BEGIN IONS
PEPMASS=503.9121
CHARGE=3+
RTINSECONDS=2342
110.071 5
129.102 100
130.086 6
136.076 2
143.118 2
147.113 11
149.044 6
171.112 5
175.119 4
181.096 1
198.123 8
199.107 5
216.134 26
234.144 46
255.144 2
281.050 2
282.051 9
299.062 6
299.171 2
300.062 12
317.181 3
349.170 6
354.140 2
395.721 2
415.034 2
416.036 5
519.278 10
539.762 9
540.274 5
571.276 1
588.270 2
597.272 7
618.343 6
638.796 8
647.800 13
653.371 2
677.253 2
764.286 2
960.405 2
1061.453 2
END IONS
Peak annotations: y1-H2O 129.102, y1-NH3 130.086, internal-GI-CO 143.118, y1 147.113, internal-GI 171.112, b2-H2O 198.123, b2-NH3 199.107, b2 216.134, y2 234.144, b3-H2O 299.171, b3 317.181, y3 349.170, y5 519.278, y10(2+) 539.762, y11-H2O(2+) 588.270, y11(2+) 597.272, y6 618.343, b12(2+) 638.796, y12(2+) 647.800, b7 764.286
Peptide matches:
1. SKTN(deam)GC(cam)DKVGIDSK (prob. 99%)
Modified residues: deamidation on N4 and carbamidomethylation on C6
Explained intensity: 79%
Backbone bonds with an ion: 9 of 13
Protein match: methenyltetrahydrofolate cyclohydrolase (TRIADDRAFT_50697, B3S4R1)
Position in protein: 65-78
Neutral mass: 1508.714 Da
Order taken from the database: S1-K2, G5-D7, G10-I11

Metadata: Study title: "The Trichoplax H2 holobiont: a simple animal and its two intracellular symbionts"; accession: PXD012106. The sample under study is from Trichoplax sp. H2. Sample details: material: whole animals. Cleaved with trypsin. Fragmentation was carried out by HCD, with Q Exactive as the instrument.